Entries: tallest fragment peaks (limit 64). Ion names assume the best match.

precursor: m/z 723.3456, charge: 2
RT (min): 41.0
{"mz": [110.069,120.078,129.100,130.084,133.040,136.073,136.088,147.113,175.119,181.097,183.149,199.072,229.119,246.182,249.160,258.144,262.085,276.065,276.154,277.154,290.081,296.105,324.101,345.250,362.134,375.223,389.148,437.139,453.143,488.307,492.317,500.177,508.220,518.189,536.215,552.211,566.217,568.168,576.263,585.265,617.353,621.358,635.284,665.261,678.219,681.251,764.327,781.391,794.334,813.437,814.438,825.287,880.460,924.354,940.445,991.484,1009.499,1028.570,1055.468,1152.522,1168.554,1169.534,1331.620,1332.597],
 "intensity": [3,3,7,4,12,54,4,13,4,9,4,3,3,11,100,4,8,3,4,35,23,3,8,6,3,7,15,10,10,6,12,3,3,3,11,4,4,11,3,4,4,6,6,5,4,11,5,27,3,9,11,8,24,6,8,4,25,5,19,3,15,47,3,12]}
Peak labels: 147.113 is y1, 246.182 is y2, 345.250 is y3, 492.317 is y4, 621.358 is y5, 781.391 is y6, 880.460 is y7, 1009.499 is y8, 1169.534 is y9, 585.265 is y9(2+), 1332.597 is y10, 277.154 is b2, 991.484 is y8-H2O, 576.263 is y9-H2O(2+), 249.160 is a2, 229.119 is EV internal, 262.085 is C(cam)E-CO internal, 290.081 is C(cam)E internal, 296.105 is YC(cam)-CO internal, 324.101 is YC(cam) internal, 389.148 is C(cam)EV internal, 453.143 is YC(cam)E internal, 518.189 is EVC(cam)E internal, 536.215 is VC(cam)EF internal, 552.211 is YC(cam)EV internal, 120.078 is immonium F, 136.073 is immonium Y
Matches: {"IYC(cam)EVC(cam)EFVVK": 0.99}
Modifications: carbamidomethylation on C3 and carbamidomethylation on C6; Elemental formula: C65H100N14O19S2; Theoretical neutral mass: 1444.6731 Da; Intensity explained: 67%; Species: Bos taurus

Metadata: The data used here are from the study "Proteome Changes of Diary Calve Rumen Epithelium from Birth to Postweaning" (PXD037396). Sampled organism(s): Bos taurus. Enzyme: trypsin. Instrument and fragmentation method: Q Exactive HF, HCD.